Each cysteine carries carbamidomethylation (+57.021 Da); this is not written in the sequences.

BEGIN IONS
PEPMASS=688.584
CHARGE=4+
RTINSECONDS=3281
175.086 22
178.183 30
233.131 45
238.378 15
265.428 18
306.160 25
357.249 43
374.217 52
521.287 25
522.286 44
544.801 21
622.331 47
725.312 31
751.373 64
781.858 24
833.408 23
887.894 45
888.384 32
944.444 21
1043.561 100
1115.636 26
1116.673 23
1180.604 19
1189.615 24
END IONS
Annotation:
- y(3), 374.217
- y(4), 521.287
- y(5), 622.331
- y(6), 751.373
- y(10), 1189.615
- b(13)^2, 725.312
- b(14)^2, 781.858
- b(16)^2, 887.894
- b(17)^2, 944.444
Call: SHDNNEFGSNPLHLPDILETFAQR
Confidence: strong, 90%
Theoretical neutral mass: 2750.3049 Da

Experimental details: Origin (species): Saccharomyces cerevisiae. Recorded for this sample: method: Orbitrap Fusion Lumos, C-terminal FLAG tag dataset. The digest was prepared with trypsin.